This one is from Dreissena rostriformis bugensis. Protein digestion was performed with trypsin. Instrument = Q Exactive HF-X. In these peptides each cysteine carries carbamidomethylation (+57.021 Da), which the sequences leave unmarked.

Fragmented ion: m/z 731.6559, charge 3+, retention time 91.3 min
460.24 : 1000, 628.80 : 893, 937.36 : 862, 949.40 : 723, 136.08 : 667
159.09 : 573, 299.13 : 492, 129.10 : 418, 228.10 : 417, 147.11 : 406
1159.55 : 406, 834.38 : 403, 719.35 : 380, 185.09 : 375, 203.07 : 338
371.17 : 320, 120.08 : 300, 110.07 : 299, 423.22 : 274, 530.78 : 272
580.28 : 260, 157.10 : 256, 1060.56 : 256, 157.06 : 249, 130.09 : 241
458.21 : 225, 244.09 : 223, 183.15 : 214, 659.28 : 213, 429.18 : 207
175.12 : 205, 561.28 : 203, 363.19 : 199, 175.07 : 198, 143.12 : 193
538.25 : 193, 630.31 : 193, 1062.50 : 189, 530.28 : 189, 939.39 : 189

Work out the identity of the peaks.
- 147.11: y1
- 363.19: y3
- 460.24: y4
- 561.28: y5
- 719.35: y7
- 834.38: y8
- 949.40: y9
- 1062.50: y10
- 1159.55: y11
- 580.28: y11++
- 628.80: y12++
- 185.09: b2
- 371.17: b3
- 458.21: b4
- 659.28: b6
- 937.36: b8
- 129.10: y1-H2O
- 130.09: y1-NH3
- 157.10: a2
- 423.22: int DPPL
- 538.25: int PPLDD
- 136.08: imm Y
- 159.09: imm W

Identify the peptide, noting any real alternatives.
SPWSNSYDPPLDDGTTPSEK (0.99)

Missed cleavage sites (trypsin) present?
It has none.

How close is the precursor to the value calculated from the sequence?
The calculated m/z is 731.6588, so the error is -4.0 ppm.